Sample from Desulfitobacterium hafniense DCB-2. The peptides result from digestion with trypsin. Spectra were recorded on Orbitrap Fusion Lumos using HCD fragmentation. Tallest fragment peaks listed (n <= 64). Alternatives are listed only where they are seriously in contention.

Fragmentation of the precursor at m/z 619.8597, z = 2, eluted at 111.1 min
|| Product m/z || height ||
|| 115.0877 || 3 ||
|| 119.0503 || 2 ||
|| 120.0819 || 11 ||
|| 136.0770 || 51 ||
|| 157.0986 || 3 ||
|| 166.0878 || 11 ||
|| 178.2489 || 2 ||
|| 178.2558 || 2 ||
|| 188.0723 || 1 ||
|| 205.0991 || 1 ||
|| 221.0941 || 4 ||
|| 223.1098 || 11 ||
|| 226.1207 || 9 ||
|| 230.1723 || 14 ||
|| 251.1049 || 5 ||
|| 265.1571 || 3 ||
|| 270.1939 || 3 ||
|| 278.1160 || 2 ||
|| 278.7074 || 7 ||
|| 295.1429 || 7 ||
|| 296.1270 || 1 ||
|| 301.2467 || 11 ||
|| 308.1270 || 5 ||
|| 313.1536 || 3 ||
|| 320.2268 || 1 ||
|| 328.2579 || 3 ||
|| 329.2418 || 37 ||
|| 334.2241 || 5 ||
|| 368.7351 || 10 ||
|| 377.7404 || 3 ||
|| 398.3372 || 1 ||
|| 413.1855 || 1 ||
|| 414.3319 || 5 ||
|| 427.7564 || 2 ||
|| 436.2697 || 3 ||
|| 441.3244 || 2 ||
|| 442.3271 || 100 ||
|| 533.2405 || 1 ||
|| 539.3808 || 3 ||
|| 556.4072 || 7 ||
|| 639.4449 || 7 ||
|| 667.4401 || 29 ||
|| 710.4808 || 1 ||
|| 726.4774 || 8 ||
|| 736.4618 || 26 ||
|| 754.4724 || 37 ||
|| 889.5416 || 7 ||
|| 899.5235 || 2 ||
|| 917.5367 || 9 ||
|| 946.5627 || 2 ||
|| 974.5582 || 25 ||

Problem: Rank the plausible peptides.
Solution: (+229.16)-VLPQSYGVF (confident, 99%)

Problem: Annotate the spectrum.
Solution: 166.0878 (y1 +F); 265.1571 (y2 +V); 329.2418 (b1 +(+229.16)-V); 442.3271 (b2 +L); 539.3808 (b3 +P); 667.4401 (b4 +Q); 754.4724 (b5 +S); 917.5367 (b6 +Y); 974.5582 (b7 +G); 736.4618 (b5-H2O); 899.5235 (b6-H2O); 301.2467 (a1); 414.3319 (a2); 639.4449 (a4); 726.4774 (a5); 889.5416 (a6); 946.5627 (a7); 157.0986 (int(GV)); 221.0941 (int(YG)); 223.1098 (int(SY-CO)); 226.1207 (int(PQ)); 251.1049 (int(SY)); 295.1429 (int(PQS-H2O)); 308.1270 (int(SYG)); 313.1536 (int(PQS)); 533.2405 (int(PQSYG)); 120.0819 (F immonium); 136.0770 (Y immonium); 230.1723 (intact tag)

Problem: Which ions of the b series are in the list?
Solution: b1, b2, b3, b4, b5, b6 and b7.

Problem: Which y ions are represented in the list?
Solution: y1 and y2.

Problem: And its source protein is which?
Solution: Uncharacterized protein (Dhaf_3280, B8G2E8), residues 173 to 181.

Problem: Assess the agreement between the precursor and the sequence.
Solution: Expected m/z 619.8528; deviation +11.2 ppm.